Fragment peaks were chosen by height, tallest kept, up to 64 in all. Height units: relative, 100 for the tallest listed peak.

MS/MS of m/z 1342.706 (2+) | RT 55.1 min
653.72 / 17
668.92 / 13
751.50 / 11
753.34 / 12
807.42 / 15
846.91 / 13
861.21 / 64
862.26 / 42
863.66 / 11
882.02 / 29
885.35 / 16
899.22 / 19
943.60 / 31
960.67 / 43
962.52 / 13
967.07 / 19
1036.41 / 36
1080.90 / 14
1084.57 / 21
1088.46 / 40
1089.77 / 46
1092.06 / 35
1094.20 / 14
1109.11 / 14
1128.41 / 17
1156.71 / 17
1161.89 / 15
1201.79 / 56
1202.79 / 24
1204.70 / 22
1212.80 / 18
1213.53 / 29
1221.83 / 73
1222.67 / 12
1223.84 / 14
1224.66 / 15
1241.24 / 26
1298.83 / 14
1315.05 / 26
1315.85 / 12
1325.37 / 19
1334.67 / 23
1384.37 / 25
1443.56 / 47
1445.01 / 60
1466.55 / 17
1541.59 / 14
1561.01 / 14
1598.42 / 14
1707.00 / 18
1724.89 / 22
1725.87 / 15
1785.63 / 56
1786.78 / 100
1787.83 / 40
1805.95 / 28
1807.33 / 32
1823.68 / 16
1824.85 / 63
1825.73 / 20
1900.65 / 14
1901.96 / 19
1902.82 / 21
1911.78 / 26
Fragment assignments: 861.21 = y8; 1088.46 = y10; 1201.79 = y11; 1443.56 = y13; 1785.63 = y16; 1900.65 = y17; 1036.41 = y19++; 1221.83 = y22++; 899.22 = b8; 1241.24 = b11; 1724.89 = b15; 1823.68 = b16; 1541.59 = y14-NH3; 882.02 = b8-NH3; 1466.55 = b13-NH3; 1213.53 = a11; 862.26 = y8 13C; 1202.79 = y11 13C; 1725.87 = b15 13C
First choice: IENQEGLDNIDEILKVSQGLMVAR
Chance of being right: 90%
Alternatives: nothing close
Modifications: none
Elemental formula: C114H194N32O40S
Share of listed intensity explained: 38%
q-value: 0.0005
Observed mass: 2683.397 Da

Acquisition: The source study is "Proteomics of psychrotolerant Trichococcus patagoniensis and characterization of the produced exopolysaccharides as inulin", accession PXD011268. In terms of species, the sample is from Trichococcus patagoniensis. Sample conditions: strain: DSM 18806T; material: cells; treatment: growth at 30 °C; extract: French press lysate, in-gel tryptic digest; fraction: gel slice a. Enzyme used for proteolysis: trypsin. MS instrument: LTQ Orbitrap | fragmentation: CID. Fragment m/z values are accurate only to about 0.5.